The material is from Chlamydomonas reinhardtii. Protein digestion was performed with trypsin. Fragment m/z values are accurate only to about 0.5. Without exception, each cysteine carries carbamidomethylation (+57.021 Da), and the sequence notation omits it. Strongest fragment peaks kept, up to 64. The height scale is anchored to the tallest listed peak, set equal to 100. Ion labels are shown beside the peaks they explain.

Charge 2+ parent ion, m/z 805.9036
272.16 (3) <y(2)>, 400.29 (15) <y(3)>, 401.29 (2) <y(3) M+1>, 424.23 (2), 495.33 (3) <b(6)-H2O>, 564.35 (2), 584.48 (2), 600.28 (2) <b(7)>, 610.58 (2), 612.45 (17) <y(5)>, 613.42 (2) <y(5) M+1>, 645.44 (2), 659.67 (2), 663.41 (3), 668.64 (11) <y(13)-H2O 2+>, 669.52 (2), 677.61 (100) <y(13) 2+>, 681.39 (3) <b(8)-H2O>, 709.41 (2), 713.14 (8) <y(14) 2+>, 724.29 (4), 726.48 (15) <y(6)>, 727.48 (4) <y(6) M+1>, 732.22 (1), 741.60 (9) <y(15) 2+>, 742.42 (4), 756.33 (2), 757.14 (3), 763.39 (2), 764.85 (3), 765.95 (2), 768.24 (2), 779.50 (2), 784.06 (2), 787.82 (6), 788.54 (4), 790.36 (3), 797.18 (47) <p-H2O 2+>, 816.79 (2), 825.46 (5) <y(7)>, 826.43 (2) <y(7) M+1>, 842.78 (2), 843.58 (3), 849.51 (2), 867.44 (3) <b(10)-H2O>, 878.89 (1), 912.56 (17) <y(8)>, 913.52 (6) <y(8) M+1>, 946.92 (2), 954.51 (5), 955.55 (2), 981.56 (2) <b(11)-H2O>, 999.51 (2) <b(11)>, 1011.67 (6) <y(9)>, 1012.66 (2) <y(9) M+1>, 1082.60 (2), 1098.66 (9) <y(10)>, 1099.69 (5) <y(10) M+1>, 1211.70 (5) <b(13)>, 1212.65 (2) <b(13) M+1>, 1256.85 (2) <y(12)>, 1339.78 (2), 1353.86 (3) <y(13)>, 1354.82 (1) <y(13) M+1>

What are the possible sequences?
EGAPGTSVSVNPDKPR
Probability correct: 99%

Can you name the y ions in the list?
y2, y3, y5, y6, y7, y8, y9, y10, y12, y13, y14 and y15.

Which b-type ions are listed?
b7, b11 and b13.